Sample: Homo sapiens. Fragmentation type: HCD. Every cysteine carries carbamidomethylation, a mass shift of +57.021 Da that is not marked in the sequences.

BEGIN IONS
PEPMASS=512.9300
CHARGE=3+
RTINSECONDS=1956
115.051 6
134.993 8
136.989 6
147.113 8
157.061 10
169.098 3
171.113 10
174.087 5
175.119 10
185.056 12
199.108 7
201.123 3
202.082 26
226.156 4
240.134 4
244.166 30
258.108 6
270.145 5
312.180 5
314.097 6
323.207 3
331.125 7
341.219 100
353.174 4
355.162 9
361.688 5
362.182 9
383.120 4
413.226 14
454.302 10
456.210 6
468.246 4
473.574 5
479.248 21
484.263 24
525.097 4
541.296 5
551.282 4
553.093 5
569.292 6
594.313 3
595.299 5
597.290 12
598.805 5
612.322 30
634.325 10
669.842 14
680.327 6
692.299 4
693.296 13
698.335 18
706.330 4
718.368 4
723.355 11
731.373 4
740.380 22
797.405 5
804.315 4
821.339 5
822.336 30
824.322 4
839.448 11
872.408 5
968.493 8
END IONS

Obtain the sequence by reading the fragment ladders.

At charge 3+, a precursor m/z of 512.9300 gives a neutral mass of 1535.768 Da.

y ladder from the C-terminus, baseline water + proton = 19.018:
y1 175.119: +156.101 = R
y2 312.180: +137.061 = H
y3 413.226: +101.046 = T
y4 484.263: +71.037 = A
y5 612.322: +128.059 = Q
y6 740.380: +128.058 = Q
y7 839.448: +99.068 = V
y8 968.493: +129.045 = E
What is left from the last y ion to MH+: 568.28 = a gap, not read here

b fragments, read from the N-terminus, starting with one proton (1.007):
b2 199.108: +198.101 = a gap that may be P + T (this step gives no order)
b3 270.145: +71.037 = A
b(n) 456.210: +186.065 = a gap that may be W, or A + D, or E + G (this step gives no order)
b(n) 569.292: +113.082 = L/I
b(n) 698.335: +129.043 = E
b(n) 797.405: +99.070 = V

So far the sequence reads [198.101 Da]A[186.065 Da]LEVQQATHR, with masses in place of the unread parts. Leu and Ile weigh the same, so both are written L.

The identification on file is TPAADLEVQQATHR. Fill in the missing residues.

198.101: TP, 198.100 by calculation
186.065: AD, 186.064 by calculation
Its calculated mass is 1535.769 Da, and the precursor gives 1535.768.

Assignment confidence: 99%
Ions assigned: PA internal = 169.098 | a2 = 171.113 | y1 = 175.119 | b2 = 199.108 | PAA internal = 240.134 | AAD internal = 258.108 | b3 = 270.145 | y2 = 312.180 | PAAD internal = 355.162 | y6-H2O++ = 361.688 | y6-NH3++ = 362.182 | y3 = 413.226 | b5 = 456.210 | PAADL internal = 468.246 | y13+++ = 479.248 | y4 = 484.263 | y9++ = 541.296 | b6-H2O = 551.282 | b6 = 569.292 | y5-H2O = 594.313 | y5-NH3 = 595.299 | PAADLE internal = 597.290 | y10++ = 598.805 | y5 = 612.322 | y11++ = 634.325 | y12++ = 669.842 | b7-H2O = 680.327 | b7 = 698.335 | y13++ = 718.368 | y6-NH3 = 723.355 | y6 = 740.380 | b8 = 797.405 | y7 = 839.448 | y8 = 968.493